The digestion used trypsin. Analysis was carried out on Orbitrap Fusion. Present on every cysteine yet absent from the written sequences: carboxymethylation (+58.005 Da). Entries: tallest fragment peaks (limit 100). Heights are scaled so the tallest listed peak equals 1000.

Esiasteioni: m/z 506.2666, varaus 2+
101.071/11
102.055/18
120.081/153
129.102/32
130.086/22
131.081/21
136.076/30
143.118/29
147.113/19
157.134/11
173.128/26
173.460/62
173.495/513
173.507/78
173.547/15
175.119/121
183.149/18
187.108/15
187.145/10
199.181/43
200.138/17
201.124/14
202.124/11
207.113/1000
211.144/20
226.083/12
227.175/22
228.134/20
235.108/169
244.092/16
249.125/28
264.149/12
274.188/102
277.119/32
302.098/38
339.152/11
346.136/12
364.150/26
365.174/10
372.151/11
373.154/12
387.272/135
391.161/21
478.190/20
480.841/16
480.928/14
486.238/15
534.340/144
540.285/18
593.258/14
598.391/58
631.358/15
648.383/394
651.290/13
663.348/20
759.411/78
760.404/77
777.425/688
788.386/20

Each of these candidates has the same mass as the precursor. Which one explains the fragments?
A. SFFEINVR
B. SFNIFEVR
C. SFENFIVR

Option: C; peptide: SFENFIVR. Count the b and y ions that match: 4 for A, 4 for B and 9 for C.

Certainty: 99%
Peak identities: {"imm E": 102.055, "imm F": 120.081, "y1+": 175.119, "a2+": 207.113, "int EN-H2O": 226.083, "b2+": 235.108, "int EN": 244.092, "int FE-CO": 249.125, "y2+": 274.188, "int FE": 277.119, "b3-H2O+": 346.136, "b3+": 364.150, "int FEN-H2O": 373.154, "y3+": 387.272, "int FEN": 391.161, "b4+": 478.190, "y4+": 534.340, "y5-NH3+": 631.358, "y5+": 648.383, "y6-H2O+": 759.411, "y6-NH3+": 760.404, "y6+": 777.425}